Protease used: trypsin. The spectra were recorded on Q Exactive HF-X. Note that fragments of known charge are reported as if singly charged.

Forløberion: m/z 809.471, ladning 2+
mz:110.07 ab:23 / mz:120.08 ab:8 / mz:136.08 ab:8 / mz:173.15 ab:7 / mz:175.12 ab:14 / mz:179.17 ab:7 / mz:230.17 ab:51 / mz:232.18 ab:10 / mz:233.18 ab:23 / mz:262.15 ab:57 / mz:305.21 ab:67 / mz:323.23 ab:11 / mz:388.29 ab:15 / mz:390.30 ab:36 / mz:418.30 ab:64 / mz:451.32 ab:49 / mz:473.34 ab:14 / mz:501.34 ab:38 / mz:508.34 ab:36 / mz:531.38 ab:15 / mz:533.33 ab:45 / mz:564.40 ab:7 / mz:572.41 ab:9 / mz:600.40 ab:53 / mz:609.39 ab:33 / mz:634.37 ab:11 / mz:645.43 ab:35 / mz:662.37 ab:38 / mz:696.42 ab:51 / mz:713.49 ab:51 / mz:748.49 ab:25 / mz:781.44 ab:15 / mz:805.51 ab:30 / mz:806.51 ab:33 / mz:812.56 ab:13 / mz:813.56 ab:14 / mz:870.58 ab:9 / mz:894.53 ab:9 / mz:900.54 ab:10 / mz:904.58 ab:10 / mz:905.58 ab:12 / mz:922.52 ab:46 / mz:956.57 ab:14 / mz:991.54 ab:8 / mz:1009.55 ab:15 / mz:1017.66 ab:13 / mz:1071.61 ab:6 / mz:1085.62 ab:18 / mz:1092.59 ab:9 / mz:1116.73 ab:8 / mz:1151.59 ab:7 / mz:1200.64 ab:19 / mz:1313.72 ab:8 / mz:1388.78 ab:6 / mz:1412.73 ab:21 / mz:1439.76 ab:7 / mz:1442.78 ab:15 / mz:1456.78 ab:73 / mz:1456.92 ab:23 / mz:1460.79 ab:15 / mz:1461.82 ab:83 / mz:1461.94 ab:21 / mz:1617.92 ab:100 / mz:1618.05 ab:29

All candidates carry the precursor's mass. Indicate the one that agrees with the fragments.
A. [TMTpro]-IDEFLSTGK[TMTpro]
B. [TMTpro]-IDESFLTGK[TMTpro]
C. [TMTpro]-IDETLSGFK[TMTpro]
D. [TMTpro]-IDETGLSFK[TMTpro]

Answer A: [TMTpro]-IDEFLSTGK[TMTpro].

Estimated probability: 0.99
Identified fragments:
1617.92 prec+
305.21 whole tag
418.30 b1+
696.42 y4+
451.32 y1+
922.52 b5+
533.33 b2+
662.37 b3+
390.30 a1+
508.34 y2+
609.39 y3+
1200.64 y8+
1085.62 y7+
1009.55 b6+
956.57 y6+
634.37 a3+
1092.59 b7-H2O+
894.53 a5+
991.54 b6-H2O+
120.08 imm F